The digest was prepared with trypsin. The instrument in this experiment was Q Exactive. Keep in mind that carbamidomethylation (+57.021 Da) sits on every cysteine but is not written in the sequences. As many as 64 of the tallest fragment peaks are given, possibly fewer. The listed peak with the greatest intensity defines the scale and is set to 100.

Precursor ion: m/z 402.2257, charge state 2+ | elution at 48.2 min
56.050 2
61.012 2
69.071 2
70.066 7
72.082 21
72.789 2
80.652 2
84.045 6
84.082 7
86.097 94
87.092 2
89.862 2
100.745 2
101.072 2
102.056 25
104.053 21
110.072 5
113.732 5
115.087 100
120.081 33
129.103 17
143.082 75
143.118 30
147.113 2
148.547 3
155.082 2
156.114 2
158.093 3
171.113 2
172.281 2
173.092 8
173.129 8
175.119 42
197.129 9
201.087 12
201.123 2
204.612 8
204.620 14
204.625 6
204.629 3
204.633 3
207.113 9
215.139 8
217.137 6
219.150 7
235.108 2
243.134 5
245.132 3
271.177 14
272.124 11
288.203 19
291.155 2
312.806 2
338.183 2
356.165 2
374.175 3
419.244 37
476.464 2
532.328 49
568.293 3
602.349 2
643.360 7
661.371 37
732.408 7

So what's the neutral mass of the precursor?
Take the m/z, subtract 1.00728, multiply what remains by 2, and you get 802.437 Da.

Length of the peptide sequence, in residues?
It has 7 residues.

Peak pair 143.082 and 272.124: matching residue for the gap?
Peak-to-peak difference 129.042; matches glutamate (E), residue mass 129.043.

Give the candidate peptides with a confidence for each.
{"AAELMLR": "secure"}

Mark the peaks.
ion	m/z
y(1)	175.119
y(2)	288.203
y(3)	419.244
y(4)	532.328
y(5)	661.371
y(6)	732.408
b(2)	143.082
b(3)	272.124
y(1)-NH3	158.093
y(2)-NH3	271.177
y(5)-H2O	643.360
a(2)	115.087
internal-AE-CO	173.092
internal-AE	201.087
internal-EL-CO	215.139
internal-LM-CO	217.137
internal-EL	243.134
internal-LM	245.132
internal-ELM-H2O	356.165
internal-ELM	374.175
immonium E-H2O	84.045
immonium L/I	86.097
immonium E	102.056
immonium M	104.053

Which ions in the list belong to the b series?
b2 and b3.